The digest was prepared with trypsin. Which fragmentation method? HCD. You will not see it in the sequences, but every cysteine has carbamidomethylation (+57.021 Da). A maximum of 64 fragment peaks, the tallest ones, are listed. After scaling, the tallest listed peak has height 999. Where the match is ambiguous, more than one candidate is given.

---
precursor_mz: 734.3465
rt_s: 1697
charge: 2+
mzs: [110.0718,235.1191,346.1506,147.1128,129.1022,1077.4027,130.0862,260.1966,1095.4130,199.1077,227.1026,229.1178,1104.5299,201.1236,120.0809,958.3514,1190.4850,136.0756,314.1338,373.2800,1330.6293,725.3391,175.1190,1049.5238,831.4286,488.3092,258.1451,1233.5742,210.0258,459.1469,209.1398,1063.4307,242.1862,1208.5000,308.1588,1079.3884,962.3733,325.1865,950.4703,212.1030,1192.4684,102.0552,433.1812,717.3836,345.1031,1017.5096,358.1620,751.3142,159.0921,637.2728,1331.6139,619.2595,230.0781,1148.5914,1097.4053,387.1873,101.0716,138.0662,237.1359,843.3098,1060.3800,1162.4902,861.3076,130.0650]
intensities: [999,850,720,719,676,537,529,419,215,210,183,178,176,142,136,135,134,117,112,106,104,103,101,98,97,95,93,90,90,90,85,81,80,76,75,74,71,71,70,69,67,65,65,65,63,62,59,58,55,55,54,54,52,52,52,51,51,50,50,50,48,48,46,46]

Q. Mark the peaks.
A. 147.1128 -> y1, 260.1966 -> y2, 373.2800 -> y3, 488.3092 -> y4, 717.3836 -> y6, 831.4286 -> y7, 1017.5096 -> y8, 1104.5299 -> y9, 1233.5742 -> y10, 1330.6293 -> y11, 235.1191 -> b2, 637.2728 -> b5, 751.3142 -> b6, 433.1812 -> b7^2, 1095.4130 -> b9, 1208.5000 -> b10, 129.1022 -> y1-18, 130.0862 -> y1-17, 242.1862 -> y2-18, 346.1506 -> b3-18, 619.2595 -> b5-18, 962.3733 -> b8-18, 1077.4027 -> b9-18, 1190.4850 -> b10-18, 725.3391 -> prec-18^2, 199.1077 -> int. PE-28, 201.1236 -> int. DI-28, 227.1026 -> int. PE, 229.1178 -> int. DI, 230.0781 -> int. ND, 314.1338 -> int. PES, 345.1031 -> int. NDD, 459.1469 -> int. NNDD, 102.0552 -> immonium E, 110.0718 -> immonium H, 159.0921 -> immonium W

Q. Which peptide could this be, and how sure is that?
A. HPESWNNDDILK
Match probability: 99%

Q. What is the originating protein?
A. Sperm equatorial segment protein 1 (SPESP1, Q6UW49), residues 217 to 228.